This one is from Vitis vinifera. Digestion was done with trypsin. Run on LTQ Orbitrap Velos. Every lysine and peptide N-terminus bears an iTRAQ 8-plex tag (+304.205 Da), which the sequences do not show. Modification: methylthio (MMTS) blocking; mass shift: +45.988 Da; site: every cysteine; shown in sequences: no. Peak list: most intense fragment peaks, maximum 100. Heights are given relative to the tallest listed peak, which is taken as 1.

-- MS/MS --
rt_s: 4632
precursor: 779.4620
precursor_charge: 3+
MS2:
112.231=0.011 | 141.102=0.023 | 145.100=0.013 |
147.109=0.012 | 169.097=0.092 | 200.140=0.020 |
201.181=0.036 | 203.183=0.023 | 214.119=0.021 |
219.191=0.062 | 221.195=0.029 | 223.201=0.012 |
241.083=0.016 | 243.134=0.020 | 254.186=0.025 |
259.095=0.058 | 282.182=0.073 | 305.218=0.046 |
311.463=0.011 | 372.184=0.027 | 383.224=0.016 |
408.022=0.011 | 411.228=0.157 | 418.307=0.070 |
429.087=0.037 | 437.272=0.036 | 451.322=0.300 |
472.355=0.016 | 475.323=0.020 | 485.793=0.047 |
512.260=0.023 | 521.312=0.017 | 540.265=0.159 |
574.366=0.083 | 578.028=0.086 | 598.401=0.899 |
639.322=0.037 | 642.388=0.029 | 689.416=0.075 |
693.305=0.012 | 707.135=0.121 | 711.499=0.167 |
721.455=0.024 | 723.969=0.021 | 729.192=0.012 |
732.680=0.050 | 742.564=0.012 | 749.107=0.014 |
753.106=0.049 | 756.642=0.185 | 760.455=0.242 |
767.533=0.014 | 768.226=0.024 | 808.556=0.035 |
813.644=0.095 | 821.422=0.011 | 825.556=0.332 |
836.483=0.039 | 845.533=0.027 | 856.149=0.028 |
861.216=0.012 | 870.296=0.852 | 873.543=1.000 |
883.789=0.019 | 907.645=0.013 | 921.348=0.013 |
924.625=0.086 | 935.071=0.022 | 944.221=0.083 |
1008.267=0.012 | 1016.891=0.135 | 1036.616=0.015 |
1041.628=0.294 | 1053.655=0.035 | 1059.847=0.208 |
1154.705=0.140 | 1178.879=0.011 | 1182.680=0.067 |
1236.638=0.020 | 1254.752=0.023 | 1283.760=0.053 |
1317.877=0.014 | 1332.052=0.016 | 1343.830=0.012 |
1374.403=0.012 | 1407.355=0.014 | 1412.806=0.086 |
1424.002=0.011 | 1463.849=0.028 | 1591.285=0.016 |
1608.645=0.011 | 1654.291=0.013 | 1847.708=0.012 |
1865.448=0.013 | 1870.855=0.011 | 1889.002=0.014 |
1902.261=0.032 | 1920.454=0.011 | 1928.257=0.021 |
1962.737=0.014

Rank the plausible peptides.
IGVN[Deamidated]AIPAIEEVNIFK, probability 98%

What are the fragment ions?
y1 451.322; y2 598.401; y6 1053.655; y7 1182.680; y10 1463.849; b1 418.307; b2 475.323; b4 689.416; b5 760.455; b6 873.543; b8 1041.628; b9 1154.705; b10 1283.760; b11 1412.806; y6-NH3 1036.616; internal PA-CO 141.102; internal PA 169.097; internal VN 214.119; internal EE-H2O 241.083; internal IE 243.134; internal EE 259.095; internal AIP 282.182; internal IEE 372.184; internal PAIE 411.228; internal PAIEE 540.265; cleaved tag 305.218

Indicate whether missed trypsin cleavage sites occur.
No, none.

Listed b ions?
b1, b2, b4, b5, b6, b8, b9, b10 and b11.

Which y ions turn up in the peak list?
y1, y2, y6, y7 and y10.